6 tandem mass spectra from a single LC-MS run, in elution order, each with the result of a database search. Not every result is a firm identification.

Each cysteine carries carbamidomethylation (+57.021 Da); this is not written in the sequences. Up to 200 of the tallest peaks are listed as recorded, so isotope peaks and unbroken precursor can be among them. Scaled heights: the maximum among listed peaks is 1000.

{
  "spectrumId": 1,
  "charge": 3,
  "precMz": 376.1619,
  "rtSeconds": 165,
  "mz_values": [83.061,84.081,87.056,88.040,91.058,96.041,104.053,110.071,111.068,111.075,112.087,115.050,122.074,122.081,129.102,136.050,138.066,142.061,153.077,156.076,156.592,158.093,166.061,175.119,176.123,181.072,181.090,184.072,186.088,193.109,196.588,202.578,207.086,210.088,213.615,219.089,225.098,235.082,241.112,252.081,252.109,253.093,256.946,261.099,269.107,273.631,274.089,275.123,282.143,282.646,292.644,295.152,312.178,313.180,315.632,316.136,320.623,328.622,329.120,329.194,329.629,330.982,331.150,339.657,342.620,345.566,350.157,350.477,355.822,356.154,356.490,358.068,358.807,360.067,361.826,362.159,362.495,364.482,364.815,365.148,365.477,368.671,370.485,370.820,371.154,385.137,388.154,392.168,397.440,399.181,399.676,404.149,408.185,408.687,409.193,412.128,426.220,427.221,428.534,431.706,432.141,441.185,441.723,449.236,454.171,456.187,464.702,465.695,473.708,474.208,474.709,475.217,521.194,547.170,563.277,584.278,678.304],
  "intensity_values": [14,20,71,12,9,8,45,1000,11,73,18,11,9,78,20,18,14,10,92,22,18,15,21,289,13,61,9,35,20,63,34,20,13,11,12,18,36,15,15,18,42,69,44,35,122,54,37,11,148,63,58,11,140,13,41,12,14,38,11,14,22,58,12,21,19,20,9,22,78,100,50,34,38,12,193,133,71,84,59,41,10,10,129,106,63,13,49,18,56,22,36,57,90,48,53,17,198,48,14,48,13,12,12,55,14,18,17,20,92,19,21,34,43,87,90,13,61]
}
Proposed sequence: (+43.01)-HMHDHNHR
Match confidence: firm
Peaks accounted for: 87.056 immonium N, 88.040 immonium D, 104.053 immonium M, 110.071 immonium H, 111.075 immonium H 13C, 112.087 immonium R-NH3, 153.077 a1, 156.592 y2^2, 158.093 y1-NH3, 175.119 y1, 176.123 y1 13C, 181.072 b1, 213.615 y3^2, 225.098 internal-HD-CO, 241.112 internal-MH-CO, 252.109 internal-HN, 253.093 internal-HD, 269.107 internal-MH, 273.631 y4-NH3^2, 282.143 y4^2, 282.646 y4^2 13C, 295.152 y2-NH3, 312.178 y2, 313.180 y2 13C, 339.657 y5^2, 370.485 p-NH3^3, 370.820 p-NH3^3 13C, 371.154 p-NH3^3 13C2, 399.181 y6-H2O^2, 399.676 y6-NH3^2, 408.185 y6^2, 408.687 y6^2 13C, 426.220 y3, 427.221 y3 13C, 464.702 y7-H2O^2, 473.708 y7^2, 474.208 y7^2 13C, 474.709 y7^2 13C2, 521.194 internal-MHDH, 563.277 y4, 678.304 y5

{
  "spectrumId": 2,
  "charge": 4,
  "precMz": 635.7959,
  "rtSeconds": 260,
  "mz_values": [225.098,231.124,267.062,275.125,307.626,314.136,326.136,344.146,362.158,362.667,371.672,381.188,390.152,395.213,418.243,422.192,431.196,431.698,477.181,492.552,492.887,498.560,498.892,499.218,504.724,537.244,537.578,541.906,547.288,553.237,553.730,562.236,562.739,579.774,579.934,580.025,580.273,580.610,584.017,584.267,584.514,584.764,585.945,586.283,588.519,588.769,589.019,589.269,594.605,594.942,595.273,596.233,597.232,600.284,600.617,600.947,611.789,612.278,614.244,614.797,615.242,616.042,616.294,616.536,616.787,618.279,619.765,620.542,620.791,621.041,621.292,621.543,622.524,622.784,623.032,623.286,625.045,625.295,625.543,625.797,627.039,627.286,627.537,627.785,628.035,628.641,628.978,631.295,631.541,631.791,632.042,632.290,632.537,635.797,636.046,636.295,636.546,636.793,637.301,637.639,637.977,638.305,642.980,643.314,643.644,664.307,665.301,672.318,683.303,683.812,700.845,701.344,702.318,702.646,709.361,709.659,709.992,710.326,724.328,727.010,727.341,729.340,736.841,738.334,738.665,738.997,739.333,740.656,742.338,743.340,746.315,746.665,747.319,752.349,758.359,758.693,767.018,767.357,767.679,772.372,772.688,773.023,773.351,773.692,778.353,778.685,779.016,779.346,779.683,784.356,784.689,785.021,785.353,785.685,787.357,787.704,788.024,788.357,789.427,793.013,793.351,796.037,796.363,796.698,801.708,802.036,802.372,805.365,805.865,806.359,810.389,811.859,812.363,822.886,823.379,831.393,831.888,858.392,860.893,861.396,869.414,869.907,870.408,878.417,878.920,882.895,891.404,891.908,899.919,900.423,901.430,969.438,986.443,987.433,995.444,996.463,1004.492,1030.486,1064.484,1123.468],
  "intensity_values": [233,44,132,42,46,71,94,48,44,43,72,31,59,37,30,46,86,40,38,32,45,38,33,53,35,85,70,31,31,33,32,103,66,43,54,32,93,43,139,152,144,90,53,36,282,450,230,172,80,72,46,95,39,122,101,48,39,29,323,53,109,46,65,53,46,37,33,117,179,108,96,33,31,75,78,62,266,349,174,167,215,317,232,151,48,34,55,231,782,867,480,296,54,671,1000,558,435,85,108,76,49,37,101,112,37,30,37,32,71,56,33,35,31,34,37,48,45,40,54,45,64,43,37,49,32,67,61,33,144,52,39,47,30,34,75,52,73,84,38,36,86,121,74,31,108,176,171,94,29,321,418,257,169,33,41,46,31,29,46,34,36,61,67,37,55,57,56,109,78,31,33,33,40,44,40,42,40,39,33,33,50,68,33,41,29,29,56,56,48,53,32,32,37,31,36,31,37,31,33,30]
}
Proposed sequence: HSHHDKHEDNKQEEN(+0.98)KENRK
Match confidence: fair
Competing matches: HSHHDKHEDNKQEENKEN(+0.98)RK, speculative
Localization is not certain.
Peaks accounted for for the leading candidate: 225.098 b2, 307.626 b5^2, 344.146 b3-H2O, 362.158 b3, 362.667 b6-H2O^2, 371.672 b6^2, 381.188 internal-HDK, 390.152 internal-HHD, 395.213 y6^2, 431.196 b7-H2O^2, 431.698 b7-H2O^2 13C, 477.181 internal-SHHD, 498.560 b12^3, 498.892 b12^3 13C, 499.218 b4, 504.724 b8^2, 553.237 b9-H2O^2, 553.730 b9-NH3^2, 562.236 b9^2, 562.739 b9^2 13C, 579.774 y9-NH3^2, 596.233 b5-H2O, 597.232 b5-H2O 13C, 600.284 y14^3, 600.617 y14^3 13C, 600.947 y14^3 13C2, 614.244 b5, 615.242 b5 13C, 631.295 p-H2O^4, 631.541 p-NH3^4, 631.791 p-NH3^4 13C, 632.042 p-NH3^4 13C2, 632.290 p-NH3^4 13C3, 635.797 p^4, 636.046 p^4 13C, 636.295 p^4 13C2, 636.546 p^4 13C3, 642.980 y15^3, 643.314 y15^3 13C, 643.644 y15^3 13C2, 683.303 b11^2, 700.845 y11-NH3^2, 701.344 y11-NH3^2 13C, 709.361 y11^2, 724.328 b6-H2O, 727.010 y17^3, 727.341 y17^3 13C, 738.334 b12-H2O^2, 742.338 b6, 743.340 b6 13C, 746.665 b18^3, 758.359 y12-NH3^2, 772.688 y18^3, 773.023 y18^3 13C, 773.351 y18^3 13C2, 773.692 y18^3 13C3, 789.427 y6, 801.708 y19^3, 802.036 y19^3 13C, 802.372 y19^3 13C2, 811.859 b13^2, 812.363 b13^2 13C, 822.886 y13-NH3^2, 831.393 y13^2, 831.888 y13^2 13C, 891.404 y14-NH3^2, 891.908 y14-NH3^2 13C, 899.919 y14^2, 900.423 y14^2 13C, 1030.486 y8-NH3, 1123.468 b9

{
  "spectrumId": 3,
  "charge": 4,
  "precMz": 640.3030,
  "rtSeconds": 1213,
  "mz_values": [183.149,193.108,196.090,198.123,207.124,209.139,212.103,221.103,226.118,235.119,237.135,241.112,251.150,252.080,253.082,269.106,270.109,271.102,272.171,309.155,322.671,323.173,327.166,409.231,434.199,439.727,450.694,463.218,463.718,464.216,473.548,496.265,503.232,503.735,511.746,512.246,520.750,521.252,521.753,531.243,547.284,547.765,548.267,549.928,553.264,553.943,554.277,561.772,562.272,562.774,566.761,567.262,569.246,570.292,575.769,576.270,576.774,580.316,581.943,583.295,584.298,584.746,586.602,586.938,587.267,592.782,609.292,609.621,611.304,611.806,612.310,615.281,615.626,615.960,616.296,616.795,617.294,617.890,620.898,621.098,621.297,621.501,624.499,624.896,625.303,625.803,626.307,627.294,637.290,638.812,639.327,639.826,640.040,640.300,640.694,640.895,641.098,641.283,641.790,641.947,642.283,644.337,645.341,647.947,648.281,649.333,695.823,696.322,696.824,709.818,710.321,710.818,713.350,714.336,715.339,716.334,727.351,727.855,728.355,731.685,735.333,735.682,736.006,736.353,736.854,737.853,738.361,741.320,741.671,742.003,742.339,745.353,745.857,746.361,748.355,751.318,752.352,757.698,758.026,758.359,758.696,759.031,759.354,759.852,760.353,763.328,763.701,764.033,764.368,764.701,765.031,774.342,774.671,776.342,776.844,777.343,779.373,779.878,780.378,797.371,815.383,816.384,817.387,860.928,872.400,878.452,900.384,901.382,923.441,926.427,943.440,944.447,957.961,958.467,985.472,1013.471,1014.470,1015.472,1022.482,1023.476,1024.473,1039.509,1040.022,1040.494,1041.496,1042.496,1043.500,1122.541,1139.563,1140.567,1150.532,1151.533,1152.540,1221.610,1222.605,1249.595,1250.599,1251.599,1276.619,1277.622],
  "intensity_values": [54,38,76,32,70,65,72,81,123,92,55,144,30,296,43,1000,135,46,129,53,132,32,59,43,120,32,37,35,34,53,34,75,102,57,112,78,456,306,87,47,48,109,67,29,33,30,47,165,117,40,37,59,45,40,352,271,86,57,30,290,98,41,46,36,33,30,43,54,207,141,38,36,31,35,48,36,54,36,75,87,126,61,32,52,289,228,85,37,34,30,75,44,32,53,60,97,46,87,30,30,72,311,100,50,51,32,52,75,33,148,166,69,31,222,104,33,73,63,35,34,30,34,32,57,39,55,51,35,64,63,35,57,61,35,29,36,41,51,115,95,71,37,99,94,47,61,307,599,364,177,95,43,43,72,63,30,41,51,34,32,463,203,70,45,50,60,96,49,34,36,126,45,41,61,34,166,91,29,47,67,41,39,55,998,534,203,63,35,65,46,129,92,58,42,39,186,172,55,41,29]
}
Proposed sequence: MHPNYGHGHHIHVPQTMSSHPR isolated at M+1
Match confidence: good
Peaks accounted for: 198.123 internal-PQ-CO, 207.124 internal-HP-CO, 209.139 internal-HV-CO, 212.103 internal-PN, 226.118 internal-PQ, 235.119 internal-HP, 237.135 internal-HV, 241.112 a2, 251.150 internal-HI, 269.106 b2, 270.109 b2 13C, 272.171 y2, 309.155 internal-PQT-H2O, 327.166 internal-PQT, 409.231 y3, 463.218 y8-H2O^2, 463.718 y8-H2O^2 13C, 473.548 b12^3, 496.265 y4, 511.746 y9-H2O^2, 512.246 y9-H2O^2 13C, 520.750 y9^2, 521.252 y9^2 13C, 521.753 y9^2 13C2, 561.772 y10-NH3^2, 562.272 y10-NH3^2 13C, 562.774 y10-NH3^2 13C2, 569.246 internal-PNYGH, 570.292 y10^2, 583.295 y5, 584.298 y5 13C, 584.746 b10^2, 696.322 y6-H2O, 709.818 b12^2, 710.321 b12^2 13C, 710.818 b12^2 13C2, 714.336 y6, 715.339 y6 13C, 759.354 b13^2, 759.852 b13^2 13C, 760.353 b13^2 13C2, 763.701 y20^3, 764.033 y20^3 13C, 764.368 y20^3 13C2, 764.701 y20^3 13C3, 797.371 y7-H2O, 815.383 y7, 816.384 y7 13C, 817.387 y7 13C2, 860.928 y15^2, 943.440 y8, 944.447 y8 13C, 957.961 y17^2, 958.467 y17^2 13C, 1022.482 y9-H2O, 1023.476 y9-NH3, 1024.473 y9-NH3 13C, 1039.509 y18^2, 1040.494 y9, 1041.496 y9 13C, 1042.496 y9 13C2, 1043.500 y9 13C3, 1122.541 y10-NH3, 1139.563 y10, 1140.567 y10 13C, 1276.619 y11, 1277.622 y11 13C

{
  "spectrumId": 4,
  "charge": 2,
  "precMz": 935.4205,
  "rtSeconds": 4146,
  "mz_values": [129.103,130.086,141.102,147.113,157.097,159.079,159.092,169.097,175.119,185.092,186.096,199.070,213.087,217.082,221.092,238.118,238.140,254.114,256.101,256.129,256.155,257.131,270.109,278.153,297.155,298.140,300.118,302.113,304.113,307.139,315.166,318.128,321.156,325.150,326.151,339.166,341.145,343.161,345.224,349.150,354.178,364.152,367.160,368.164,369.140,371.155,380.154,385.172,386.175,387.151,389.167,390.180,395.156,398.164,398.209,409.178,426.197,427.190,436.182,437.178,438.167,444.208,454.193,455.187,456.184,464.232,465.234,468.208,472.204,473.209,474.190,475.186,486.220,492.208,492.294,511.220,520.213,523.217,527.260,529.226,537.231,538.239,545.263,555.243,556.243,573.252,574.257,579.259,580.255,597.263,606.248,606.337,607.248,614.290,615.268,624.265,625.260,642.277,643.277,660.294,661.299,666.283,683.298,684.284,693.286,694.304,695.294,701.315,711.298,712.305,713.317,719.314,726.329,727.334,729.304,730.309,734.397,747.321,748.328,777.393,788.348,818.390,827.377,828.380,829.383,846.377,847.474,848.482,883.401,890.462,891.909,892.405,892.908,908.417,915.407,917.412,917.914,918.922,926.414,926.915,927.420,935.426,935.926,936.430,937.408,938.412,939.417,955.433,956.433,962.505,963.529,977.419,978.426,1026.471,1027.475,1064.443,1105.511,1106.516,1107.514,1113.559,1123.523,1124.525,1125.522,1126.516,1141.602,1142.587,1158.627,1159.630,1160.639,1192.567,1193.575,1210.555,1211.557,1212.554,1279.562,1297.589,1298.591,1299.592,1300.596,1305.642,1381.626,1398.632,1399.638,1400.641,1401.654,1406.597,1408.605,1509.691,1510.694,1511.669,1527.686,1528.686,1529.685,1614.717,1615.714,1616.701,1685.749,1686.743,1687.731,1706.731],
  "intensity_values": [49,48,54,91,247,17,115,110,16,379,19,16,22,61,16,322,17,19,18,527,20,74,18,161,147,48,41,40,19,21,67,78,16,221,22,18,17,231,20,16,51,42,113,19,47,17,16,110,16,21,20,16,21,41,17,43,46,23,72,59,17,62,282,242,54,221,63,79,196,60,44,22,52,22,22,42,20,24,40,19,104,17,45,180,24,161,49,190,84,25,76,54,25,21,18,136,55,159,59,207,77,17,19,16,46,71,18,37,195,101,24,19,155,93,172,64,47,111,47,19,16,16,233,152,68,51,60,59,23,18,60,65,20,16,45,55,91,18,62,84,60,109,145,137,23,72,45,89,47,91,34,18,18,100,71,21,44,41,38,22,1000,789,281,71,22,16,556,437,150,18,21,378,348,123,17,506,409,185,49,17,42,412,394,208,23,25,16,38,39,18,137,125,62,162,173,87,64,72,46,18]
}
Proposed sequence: SPASETSSPAQTFDWMK
Match confidence: firm
Peaks accounted for: 129.103 y1-H2O, 130.086 y1-NH3, 141.102 internal-PA-CO, 147.113 y1, 157.097 a2, 159.092 immonium W, 169.097 internal-PA, 185.092 b2, 186.096 b2 13C, 199.070 internal-SE-H2O, 217.082 internal-SE, 238.118 b3-H2O, 256.129 b3, 257.131 b3 13C, 278.153 y2, 297.155 internal-PAQ, 302.113 internal-DW, 315.166 a4, 318.128 internal-WM, 325.150 b4-H2O, 326.151 b4-H2O 13C, 343.161 b4, 364.152 internal-TFD, 385.172 internal-PASE, 386.175 internal-PASE 13C, 389.167 internal-ASET, 444.208 a5, 454.193 b5-H2O, 464.232 y3, 465.234 y3 13C, 472.204 b5, 473.209 b5 13C, 486.220 internal-PASET, 492.208 internal-QTFD, 555.243 b6-H2O, 556.243 b6-H2O 13C, 573.252 b6, 574.257 b6 13C, 579.259 y4, 597.263 y10-NH3^2, 642.277 b7-H2O, 643.277 b7-H2O 13C, 726.329 y5, 727.334 y5 13C, 729.304 b8-H2O, 730.309 b8-H2O 13C, 747.321 b8, 748.328 b8 13C, 827.377 y6, 828.380 y6 13C, 829.383 y6 13C2, 891.909 y16^2, 892.405 y16^2 13C, 892.908 y16^2 13C2, 915.407 b10, 926.414 p-H2O^2, 926.915 p-NH3^2, 927.420 p-NH3^2 13C, 935.426 p^2, 935.926 p^2 13C, 936.430 p^2 13C2, 938.412 y7-NH3, 939.417 y7-NH3 13C, 955.433 y7, 956.433 y7 13C, 1026.471 y8, 1027.475 y8 13C, 1105.511 y9-H2O, 1106.516 y9-H2O 13C, 1107.514 y9-H2O 13C2, 1123.523 y9, 1124.525 y9 13C, 1125.522 y9 13C2, 1126.516 y9 13C3, 1210.555 y10, 1211.557 y10 13C, 1212.554 y10 13C2, 1297.589 y11, 1298.591 y11 13C, 1299.592 y11 13C2, 1300.596 y11 13C3, 1398.632 y12, 1399.638 y12 13C, 1400.641 y12 13C2, 1401.654 y12 13C3, 1406.597 b14, 1527.686 y13, 1528.686 y13 13C, 1529.685 y13 13C2, 1614.717 y14, 1615.714 y14 13C, 1685.749 y15, 1686.743 y15 13C

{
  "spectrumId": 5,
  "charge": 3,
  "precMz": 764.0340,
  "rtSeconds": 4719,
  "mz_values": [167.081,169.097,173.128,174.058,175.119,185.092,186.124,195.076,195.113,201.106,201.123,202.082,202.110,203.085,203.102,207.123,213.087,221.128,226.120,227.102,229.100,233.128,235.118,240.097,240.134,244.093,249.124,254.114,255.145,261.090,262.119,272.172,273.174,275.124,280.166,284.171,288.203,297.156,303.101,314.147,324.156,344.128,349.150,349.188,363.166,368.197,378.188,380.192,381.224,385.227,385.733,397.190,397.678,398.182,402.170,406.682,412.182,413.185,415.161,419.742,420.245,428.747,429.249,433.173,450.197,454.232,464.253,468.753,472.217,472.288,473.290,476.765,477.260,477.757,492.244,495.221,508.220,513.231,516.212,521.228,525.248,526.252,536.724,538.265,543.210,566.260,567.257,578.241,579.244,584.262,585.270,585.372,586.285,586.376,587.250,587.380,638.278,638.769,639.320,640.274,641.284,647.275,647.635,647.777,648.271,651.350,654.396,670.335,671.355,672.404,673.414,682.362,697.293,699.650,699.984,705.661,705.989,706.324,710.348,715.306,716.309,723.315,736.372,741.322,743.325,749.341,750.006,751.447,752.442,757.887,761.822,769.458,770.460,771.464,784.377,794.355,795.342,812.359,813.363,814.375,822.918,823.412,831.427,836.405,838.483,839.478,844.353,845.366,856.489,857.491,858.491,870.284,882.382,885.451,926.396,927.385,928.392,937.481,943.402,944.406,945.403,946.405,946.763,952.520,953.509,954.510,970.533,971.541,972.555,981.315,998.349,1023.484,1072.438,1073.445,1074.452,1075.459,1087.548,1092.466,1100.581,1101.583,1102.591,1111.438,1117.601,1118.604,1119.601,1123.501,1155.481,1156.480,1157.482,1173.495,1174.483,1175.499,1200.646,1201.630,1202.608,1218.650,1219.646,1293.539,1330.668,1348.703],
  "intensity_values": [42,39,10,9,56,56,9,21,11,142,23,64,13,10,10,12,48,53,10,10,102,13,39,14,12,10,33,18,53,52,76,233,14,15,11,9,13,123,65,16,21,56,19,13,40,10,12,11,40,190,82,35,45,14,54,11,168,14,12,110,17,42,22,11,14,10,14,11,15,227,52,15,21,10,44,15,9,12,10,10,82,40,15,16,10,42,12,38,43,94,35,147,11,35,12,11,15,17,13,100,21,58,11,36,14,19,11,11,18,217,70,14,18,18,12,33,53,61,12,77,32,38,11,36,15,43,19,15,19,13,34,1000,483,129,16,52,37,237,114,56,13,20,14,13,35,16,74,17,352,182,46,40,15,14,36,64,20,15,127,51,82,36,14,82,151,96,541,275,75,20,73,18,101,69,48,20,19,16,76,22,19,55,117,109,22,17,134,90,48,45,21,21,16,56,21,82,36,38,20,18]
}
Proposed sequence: PMPAQDTAMETFNSPSLSLPR
Match confidence: firm
Peaks accounted for: 167.081 internal-SP-H2O, 169.097 internal-PA, 173.128 internal-SL-CO, 175.119 y1, 185.092 internal-SP, 201.106 a2, 201.123 internal-SL, 202.082 internal-NS, 202.110 a2 13C, 203.085 internal-AM, 221.128 internal-TF-CO, 229.100 b2, 244.093 internal-QD, 249.124 internal-TF, 255.145 y2-NH3, 261.090 internal-ME, 262.119 internal-FN, 272.172 y2, 273.174 y2 13C, 297.156 internal-PAQ, 349.150 internal-FNS, 363.166 internal-TFN, 385.227 y7^2, 397.190 b4, 412.182 internal-PAQD, 413.185 internal-PAQD 13C, 419.742 y8-H2O^2, 420.245 y8-H2O^2 13C, 428.747 y8^2, 429.249 y8^2 13C, 433.173 internal-TAME, 450.197 internal-TFNS, 472.288 y4, 473.290 y4 13C, 476.765 y9-H2O^2, 477.260 y9-NH3^2, 477.757 y9-NH3^2 13C, 508.220 b5-NH3, 513.231 internal-PAQDT, 525.248 b5, 526.252 b5 13C, 585.372 y5, 586.376 y5 13C, 587.380 y5 13C2, 640.274 b6, 654.396 y6-H2O, 672.404 y6, 723.315 b7-H2O, 741.322 b7, 751.447 y7-H2O, 769.458 y7, 770.460 y7 13C, 771.464 y7 13C2, 794.355 b8-H2O, 795.342 b8-NH3, 812.359 b8, 813.363 b8 13C, 838.483 y8-H2O, 856.489 y8, 857.491 y8 13C, 858.491 y8 13C2, 943.402 b9, 944.406 b9 13C, 952.520 y9-H2O, 953.509 y9-NH3, 954.510 y9-NH3 13C, 970.533 y9, 971.541 y9 13C, 1072.438 b10, 1073.445 b10 13C, 1074.452 b10 13C2, 1075.459 b10 13C3, 1100.581 y10-NH3, 1101.583 y10-NH3 13C, 1102.591 y10-NH3 13C2, 1117.601 y10, 1118.604 y10 13C, 1119.601 y10 13C2, 1155.481 b11-H2O, 1156.480 b11-H2O 13C, 1157.482 b11-H2O 13C2, 1173.495 b11, 1200.646 y11-H2O, 1201.630 y11-NH3, 1218.650 y11, 1219.646 y11 13C, 1330.668 y12-NH3

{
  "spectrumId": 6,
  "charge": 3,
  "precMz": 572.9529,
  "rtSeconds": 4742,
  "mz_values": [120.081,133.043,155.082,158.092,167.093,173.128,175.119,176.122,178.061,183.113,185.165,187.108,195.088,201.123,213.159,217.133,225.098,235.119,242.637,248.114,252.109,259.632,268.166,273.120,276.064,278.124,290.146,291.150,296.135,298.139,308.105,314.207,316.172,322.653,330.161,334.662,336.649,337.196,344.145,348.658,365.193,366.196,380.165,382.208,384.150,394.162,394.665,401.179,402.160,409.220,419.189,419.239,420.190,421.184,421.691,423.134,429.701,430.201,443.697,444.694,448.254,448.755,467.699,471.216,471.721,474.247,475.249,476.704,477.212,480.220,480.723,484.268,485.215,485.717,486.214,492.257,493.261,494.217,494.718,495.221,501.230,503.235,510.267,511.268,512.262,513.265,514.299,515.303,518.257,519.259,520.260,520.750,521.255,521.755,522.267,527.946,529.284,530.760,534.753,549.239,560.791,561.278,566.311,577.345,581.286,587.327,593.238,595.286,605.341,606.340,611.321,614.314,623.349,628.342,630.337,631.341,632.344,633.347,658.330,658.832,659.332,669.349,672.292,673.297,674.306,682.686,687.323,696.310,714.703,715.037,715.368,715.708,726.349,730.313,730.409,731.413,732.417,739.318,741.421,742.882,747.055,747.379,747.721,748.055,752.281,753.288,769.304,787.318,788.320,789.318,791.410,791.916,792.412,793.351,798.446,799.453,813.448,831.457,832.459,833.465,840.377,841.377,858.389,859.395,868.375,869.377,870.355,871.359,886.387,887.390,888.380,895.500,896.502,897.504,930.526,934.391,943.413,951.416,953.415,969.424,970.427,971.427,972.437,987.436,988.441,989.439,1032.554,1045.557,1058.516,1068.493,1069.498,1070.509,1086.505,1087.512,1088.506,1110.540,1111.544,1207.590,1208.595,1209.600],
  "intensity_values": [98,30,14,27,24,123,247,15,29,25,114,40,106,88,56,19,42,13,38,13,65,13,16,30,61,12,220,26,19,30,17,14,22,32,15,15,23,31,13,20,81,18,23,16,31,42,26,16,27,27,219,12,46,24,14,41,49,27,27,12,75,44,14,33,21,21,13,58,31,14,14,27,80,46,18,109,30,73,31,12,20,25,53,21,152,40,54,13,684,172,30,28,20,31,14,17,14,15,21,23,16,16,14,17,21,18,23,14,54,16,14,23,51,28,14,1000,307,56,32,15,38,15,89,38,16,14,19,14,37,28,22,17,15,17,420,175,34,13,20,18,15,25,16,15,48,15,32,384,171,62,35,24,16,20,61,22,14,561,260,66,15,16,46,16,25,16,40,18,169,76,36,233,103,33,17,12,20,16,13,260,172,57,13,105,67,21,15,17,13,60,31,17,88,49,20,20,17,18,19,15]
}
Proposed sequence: GHGLFCDVTVIVEDR
Match confidence: firm
Peaks accounted for: 120.081 immonium F, 133.043 immonium C(cam), 158.092 y1-NH3, 167.093 a2, 173.128 internal-VT-CO, 175.119 y1, 176.122 y1 13C, 183.113 internal-VT-H2O, 185.165 internal-VI-CO, 195.088 b2, 201.123 internal-VT, 213.159 internal-VI, 252.109 b3, 259.632 y4^2, 273.120 y2-NH3, 276.064 internal-CD, 290.146 y2, 291.150 y2 13C, 308.105 internal-FC, 314.207 internal-TVI, 316.172 y5^2, 336.649 b6^2, 337.196 a4, 344.145 internal-VED, 365.193 b4, 366.196 b4 13C, 394.162 b7^2, 394.665 b7^2 13C, 401.179 y3-H2O, 402.160 y3-NH3, 419.189 y3, 420.190 y3 13C, 423.134 internal-FCD, 443.697 b8^2, 484.268 a5, 485.215 b9-H2O^2, 485.717 b9-H2O^2 13C, 486.214 b9-H2O^2 13C2, 494.217 b9^2, 494.718 b9^2 13C, 495.221 b9^2 13C2, 501.230 y4-NH3, 512.262 b5, 513.265 b5 13C, 518.257 y4, 519.259 y4 13C, 520.260 y4 13C2, 534.753 b10-H2O^2, 614.314 y5-NH3, 631.341 y5, 632.344 y5 13C, 633.347 y5 13C2, 672.292 b6, 673.297 b6 13C, 674.306 b6 13C2, 730.409 y6, 731.413 y6 13C, 732.417 y6 13C2, 769.304 b7-H2O, 787.318 b7, 788.320 b7 13C, 789.318 b7 13C2, 813.448 y7-H2O, 831.457 y7, 832.459 y7 13C, 833.465 y7 13C2, 858.389 a8, 859.395 a8 13C, 868.375 b8-H2O, 869.377 b8-H2O 13C, 886.387 b8, 887.390 b8 13C, 930.526 y8, 969.424 b9-H2O, 970.427 b9-H2O 13C, 971.427 b9-H2O 13C2, 972.437 b9-H2O 13C3, 987.436 b9, 988.441 b9 13C, 989.439 b9 13C2, 1045.557 y9, 1058.516 a10, 1068.493 b10-H2O, 1069.498 b10-H2O 13C, 1070.509 b10-H2O 13C2, 1086.505 b10, 1087.512 b10 13C, 1088.506 b10 13C2

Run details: The sample material stems from Homo sapiens. Protease: trypsin. Which fragmentation method? HCD.